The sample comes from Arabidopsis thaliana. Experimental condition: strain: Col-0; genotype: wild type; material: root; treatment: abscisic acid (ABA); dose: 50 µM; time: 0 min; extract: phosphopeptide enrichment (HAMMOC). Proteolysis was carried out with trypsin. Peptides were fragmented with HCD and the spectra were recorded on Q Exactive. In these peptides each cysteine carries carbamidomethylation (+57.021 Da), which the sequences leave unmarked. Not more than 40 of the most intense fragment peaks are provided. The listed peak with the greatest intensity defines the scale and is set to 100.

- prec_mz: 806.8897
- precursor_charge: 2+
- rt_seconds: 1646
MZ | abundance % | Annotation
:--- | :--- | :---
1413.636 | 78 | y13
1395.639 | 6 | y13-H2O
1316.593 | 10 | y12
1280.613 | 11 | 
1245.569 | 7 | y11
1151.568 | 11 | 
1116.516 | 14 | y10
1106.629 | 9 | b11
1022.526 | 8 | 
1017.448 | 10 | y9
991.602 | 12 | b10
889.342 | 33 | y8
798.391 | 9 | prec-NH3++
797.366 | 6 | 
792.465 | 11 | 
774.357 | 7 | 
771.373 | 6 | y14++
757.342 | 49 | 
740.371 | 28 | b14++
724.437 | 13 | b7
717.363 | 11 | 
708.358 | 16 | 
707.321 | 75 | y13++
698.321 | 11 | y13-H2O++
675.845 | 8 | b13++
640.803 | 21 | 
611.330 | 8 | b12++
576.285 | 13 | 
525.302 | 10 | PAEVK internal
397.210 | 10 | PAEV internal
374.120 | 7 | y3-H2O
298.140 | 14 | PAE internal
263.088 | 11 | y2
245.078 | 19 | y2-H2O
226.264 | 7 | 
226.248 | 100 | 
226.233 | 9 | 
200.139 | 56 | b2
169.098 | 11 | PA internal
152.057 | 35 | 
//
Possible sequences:
- AKPAEVKPAVDDEED	near certain
Mods: none
Monoisotopic mass: 1611.7628 Da
Precursor error: +1.3 ppm
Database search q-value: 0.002
Precursor neutral mass: 1611.765 Da
Order taken from the database: P8-V10